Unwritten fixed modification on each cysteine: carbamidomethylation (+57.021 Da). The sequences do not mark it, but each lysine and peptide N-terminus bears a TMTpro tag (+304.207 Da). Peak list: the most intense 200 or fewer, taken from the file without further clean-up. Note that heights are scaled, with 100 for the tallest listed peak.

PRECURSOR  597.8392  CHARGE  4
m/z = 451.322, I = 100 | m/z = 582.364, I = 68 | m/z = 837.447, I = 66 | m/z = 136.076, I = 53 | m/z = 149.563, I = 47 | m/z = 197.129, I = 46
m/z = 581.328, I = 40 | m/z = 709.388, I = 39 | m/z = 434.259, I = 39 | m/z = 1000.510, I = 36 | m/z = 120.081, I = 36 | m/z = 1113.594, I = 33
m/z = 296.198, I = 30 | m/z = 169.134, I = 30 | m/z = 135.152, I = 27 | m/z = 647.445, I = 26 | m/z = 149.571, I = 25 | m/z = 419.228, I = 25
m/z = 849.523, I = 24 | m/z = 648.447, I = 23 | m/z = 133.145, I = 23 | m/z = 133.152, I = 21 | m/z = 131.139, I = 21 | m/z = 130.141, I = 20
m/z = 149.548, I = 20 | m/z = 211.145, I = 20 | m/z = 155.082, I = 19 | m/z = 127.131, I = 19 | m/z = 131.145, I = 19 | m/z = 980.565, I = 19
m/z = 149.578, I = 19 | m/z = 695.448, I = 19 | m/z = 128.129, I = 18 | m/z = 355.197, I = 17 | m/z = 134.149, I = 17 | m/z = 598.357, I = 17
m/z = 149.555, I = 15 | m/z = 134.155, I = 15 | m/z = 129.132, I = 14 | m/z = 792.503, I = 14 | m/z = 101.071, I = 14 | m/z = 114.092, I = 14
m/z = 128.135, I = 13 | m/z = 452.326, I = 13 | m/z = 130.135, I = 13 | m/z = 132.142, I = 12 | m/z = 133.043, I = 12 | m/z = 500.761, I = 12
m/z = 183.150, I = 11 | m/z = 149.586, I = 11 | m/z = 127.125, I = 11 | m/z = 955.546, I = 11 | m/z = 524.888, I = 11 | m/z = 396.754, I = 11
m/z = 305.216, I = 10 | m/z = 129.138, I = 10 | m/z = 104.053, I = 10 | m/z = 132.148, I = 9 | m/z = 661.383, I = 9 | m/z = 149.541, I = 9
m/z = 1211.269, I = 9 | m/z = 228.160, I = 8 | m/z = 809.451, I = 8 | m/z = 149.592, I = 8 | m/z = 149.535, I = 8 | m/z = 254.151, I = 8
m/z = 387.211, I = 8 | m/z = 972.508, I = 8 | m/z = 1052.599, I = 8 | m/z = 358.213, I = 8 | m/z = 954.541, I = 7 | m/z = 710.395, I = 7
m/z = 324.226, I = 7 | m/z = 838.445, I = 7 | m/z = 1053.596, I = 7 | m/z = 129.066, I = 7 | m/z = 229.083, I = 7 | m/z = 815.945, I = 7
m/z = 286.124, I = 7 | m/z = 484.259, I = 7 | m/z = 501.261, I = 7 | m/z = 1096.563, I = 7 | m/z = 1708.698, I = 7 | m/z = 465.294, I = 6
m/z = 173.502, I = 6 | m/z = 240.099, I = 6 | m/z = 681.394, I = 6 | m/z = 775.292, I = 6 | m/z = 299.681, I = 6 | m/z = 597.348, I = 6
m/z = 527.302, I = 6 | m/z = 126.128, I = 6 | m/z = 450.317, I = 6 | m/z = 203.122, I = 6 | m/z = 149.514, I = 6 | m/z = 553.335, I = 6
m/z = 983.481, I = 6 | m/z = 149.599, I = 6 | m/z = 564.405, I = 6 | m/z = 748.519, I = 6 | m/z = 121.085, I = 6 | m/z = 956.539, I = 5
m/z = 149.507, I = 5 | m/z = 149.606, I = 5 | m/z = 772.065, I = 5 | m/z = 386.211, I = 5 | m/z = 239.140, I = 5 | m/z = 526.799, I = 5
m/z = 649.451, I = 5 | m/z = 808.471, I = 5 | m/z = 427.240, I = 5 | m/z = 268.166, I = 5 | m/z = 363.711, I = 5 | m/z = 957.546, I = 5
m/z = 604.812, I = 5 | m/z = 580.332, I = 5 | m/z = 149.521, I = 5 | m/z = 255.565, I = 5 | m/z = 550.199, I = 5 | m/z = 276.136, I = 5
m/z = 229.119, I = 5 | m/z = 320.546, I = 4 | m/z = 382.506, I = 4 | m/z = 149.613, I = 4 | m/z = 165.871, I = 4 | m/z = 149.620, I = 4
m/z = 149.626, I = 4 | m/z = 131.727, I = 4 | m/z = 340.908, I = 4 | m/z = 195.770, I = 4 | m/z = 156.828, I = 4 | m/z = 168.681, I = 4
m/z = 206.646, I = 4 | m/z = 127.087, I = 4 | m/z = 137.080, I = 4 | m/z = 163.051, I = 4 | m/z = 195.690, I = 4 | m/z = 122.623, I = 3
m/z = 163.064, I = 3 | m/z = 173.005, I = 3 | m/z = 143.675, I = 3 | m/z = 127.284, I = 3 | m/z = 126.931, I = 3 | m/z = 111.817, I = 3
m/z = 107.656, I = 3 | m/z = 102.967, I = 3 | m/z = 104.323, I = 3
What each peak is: 451.322: y1, 582.364: y2, 837.447: b4, 136.076: imm. Y, 197.129: internal-PV, 581.328: b2, 709.388: b3, 434.259: b1, 1000.510: b5, 120.081: imm. F, 1113.594: b6, 296.198: internal-PVV, 169.134: internal-PV-CO, 135.152: reporter ion, 849.523: y5, 133.145: reporter ion, 133.152: reporter ion, 131.139: reporter ion, 130.141: reporter ion, 211.145: internal-LP, 155.082: internal-GP, 127.131: reporter ion, 131.145: reporter ion, 980.565: y6, 695.448: y3, 128.129: reporter ion, 134.149: reporter ion, 134.155: reporter ion, 129.132: reporter ion, 792.503: y4, 101.071: imm. Q, 128.135: reporter ion, 452.326: y1 iso1, 130.135: reporter ion, 132.142: reporter ion, 183.150: internal-LP-CO, 127.125: reporter ion, 396.754: y4 2+, 305.216: cleaved tag, 129.138: reporter ion, 104.053: imm. M, 132.148: reporter ion, 809.451: a4, 387.211: internal-VVMG, 710.395: b3 iso1, 838.445: b4 iso1, 286.124: internal-MGP, 484.259: internal-PVVMG, 1096.563: b6-NH3, 681.394: a3, 126.128: reporter ion, 553.335: a2, 983.481: b5-NH3, 121.085: imm. F iso1, 427.240: internal-PVVM, 268.166: internal-GPL, 276.136: internal-FQ, 127.087: internal-GP-CO, 137.080: imm. Y iso1
Best match: EFQQYLPVVMGPLMK [near certain]
Modified residues: only the fixed ones; Protein: Importin-5 (Ipo5, Q8BKC5); Protein positions: 618-632; Organism: Mus musculus; Neutral mass: 2387.328 Da

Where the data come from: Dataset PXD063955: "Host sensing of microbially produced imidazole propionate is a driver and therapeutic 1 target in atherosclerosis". The origin of the sample is Mus musculus. The protease used was trypsin. The instrument in this experiment was Orbitrap Fusion; ions were fragmented by HCD.